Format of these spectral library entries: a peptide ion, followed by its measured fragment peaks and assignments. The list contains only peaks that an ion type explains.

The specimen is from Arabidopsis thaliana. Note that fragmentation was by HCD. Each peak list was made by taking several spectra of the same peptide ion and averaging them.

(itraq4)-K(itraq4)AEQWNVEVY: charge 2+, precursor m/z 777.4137
136.075 ... 14% [immonium Y]
145.108 ... 6% [cleaved tag]
159.091 ... 34% [immonium W]
182.080 ... 19% [y1]
186.123 ... 8% [int. NV-CO]
201.122 ... 17% [int. VE-CO]
211.107 ... 3% [int. VE-H2O]
214.118 ... 5% [int. NV]
229.117 ... 12% [int. VE]
281.148 ... 6% [y2]
301.128 ... 5% [int. WN]
343.160 ... 3% [int. NVE]
417.304 ... 6% [b1]
457.256 ... 3% [b5-H2O++]
457.751 ... 3% [b5-NH3++]
466.264 ... 25% [b5++]
488.340 ... 5% [b2]
514.276 ... 5% [b6-H2O++]
514.772 ... 21% [b6-NH3++]
523.285 ... 100% [b6++]
572.819 ... 7% [b7++]
589.389 ... 5% [a3]
617.384 ... 20% [b3]
717.444 ... 4% [a4]
745.441 ... 43% [b4]
903.526 ... 4% [a5]
931.525 ... 6% [b5]
1045.565 ... 12% [b6]
P(correct): 99%

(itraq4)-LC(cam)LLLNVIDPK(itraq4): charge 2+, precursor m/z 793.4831
145.109 ... 28% [cleaved tag]
228.134 ... 2% [int. LN]
230.199 ... 3% [a1]
246.127 ... 2% [int. C(cam)L-CO]
258.194 ... 7% [b1]
274.122 ... 2% [int. C(cam)L]
291.215 ... 34% [y1]
370.257 ... 7% [y2-H2O]
387.207 ... 3% [int. C(cam)LL]
388.268 ... 100% [y2]
390.229 ... 3% [a2]
418.224 ... 23% [b2]
531.308 ... 24% [b3]
616.398 ... 3% [a4]
644.392 ... 12% [b4]
757.477 ... 2% [b5]
871.516 ... 2% [b6]
P(correct): 99%